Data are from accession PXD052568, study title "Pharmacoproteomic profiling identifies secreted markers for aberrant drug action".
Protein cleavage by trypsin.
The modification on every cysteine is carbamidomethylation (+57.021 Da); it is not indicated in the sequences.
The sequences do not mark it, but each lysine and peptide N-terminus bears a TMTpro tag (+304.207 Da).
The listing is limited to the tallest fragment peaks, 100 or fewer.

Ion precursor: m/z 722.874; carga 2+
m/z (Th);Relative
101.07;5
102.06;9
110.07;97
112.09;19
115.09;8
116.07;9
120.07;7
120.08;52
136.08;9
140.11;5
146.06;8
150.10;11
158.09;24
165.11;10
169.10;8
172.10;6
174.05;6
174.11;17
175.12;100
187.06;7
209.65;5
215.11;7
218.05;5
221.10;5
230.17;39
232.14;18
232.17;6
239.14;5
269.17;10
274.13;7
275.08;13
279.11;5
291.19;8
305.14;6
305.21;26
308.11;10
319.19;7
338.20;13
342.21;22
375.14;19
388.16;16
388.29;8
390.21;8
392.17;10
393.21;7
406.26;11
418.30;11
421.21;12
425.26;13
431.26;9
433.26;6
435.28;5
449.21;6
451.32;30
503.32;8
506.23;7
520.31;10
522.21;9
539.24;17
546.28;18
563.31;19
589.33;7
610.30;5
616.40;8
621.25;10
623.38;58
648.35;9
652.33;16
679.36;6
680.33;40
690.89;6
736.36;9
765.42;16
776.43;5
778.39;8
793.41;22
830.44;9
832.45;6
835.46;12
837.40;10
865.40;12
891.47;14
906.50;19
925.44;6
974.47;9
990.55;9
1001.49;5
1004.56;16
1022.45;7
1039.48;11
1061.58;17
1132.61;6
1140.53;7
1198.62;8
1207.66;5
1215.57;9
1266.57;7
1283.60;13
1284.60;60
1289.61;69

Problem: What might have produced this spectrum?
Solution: TNCILFCGR
Est. probability: 99%

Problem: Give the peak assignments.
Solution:
- imm(R-NH3), 112.09
- imm(F), 120.08
- y1-NH3, 158.09
- y1, 175.12
- y2, 232.14
- tag ion, 305.21
- y3-NH3, 375.14
- internal NCI, 388.16
- y3, 392.17
- b1, 406.26
- b2, 520.31
- y4-NH3, 522.21
- y4, 539.24
- y5, 652.33
- b3, 680.33
- y6, 765.42
- b4, 793.41
- b5, 906.50
- y7, 925.44
- y8-NH3, 1022.45
- y8, 1039.48

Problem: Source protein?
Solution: Serpin B8 (SERPINB8, P50452), residues 362 to 370.

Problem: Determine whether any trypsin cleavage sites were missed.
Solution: Missed cleavages: none.

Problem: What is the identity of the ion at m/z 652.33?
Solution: The m/z 652.33 peak is y5, meaning the last 5 residues (LFCGR), charge 1+.